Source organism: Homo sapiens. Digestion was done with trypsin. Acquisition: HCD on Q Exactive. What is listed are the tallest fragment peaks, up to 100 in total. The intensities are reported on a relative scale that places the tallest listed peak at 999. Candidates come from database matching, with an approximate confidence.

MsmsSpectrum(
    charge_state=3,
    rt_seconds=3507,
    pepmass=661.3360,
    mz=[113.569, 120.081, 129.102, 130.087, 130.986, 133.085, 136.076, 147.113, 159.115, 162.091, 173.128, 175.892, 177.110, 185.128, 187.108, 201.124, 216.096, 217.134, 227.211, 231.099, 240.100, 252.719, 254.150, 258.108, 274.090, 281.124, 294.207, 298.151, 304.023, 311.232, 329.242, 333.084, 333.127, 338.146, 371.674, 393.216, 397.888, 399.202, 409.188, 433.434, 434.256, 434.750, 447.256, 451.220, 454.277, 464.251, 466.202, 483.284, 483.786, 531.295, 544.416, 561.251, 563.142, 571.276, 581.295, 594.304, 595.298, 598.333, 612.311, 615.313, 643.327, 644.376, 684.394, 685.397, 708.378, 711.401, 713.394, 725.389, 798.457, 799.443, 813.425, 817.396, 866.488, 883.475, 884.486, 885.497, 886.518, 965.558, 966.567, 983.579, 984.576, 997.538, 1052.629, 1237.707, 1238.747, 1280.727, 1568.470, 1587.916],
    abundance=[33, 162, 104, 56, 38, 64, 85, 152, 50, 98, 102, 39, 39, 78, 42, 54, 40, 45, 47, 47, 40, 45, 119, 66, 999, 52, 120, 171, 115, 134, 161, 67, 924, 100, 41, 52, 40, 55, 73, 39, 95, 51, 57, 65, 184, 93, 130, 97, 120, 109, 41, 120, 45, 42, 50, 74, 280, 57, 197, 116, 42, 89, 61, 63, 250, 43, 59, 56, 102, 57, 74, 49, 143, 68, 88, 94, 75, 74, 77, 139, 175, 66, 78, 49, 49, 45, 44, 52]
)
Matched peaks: 147.113 -> y1; 393.216 -> y3; 464.251 -> y4; 595.298 -> y5; 298.151 -> y5(2+); 708.378 -> y6; 258.108 -> b2; 615.313 -> b5; 817.396 -> b7; 129.102 -> y1-18; 130.087 -> y1-17; 531.295 -> y5-64; 644.376 -> y6-64; 240.100 -> b2-18; 451.220 -> b4-17; 120.081 -> F immonium
Peptide: QELPFMATENIIMAM(+15.99)VK
Assignment confidence: 98%
Other candidates: none
Mods: oxidation on M15 | Chemical formula: C87H144N20O26S3 | Calculated mass: 1980.9723 Da | Precursor error: +7.0 ppm | Backbone bonds with an ion: 8 of 16 | Taxon: Homo sapiens | Precursor neutral mass: 1980.986 Da | Stretches of unproven order: Q1-E2, L3-F5, M6-A7, T8-I11, M15-V16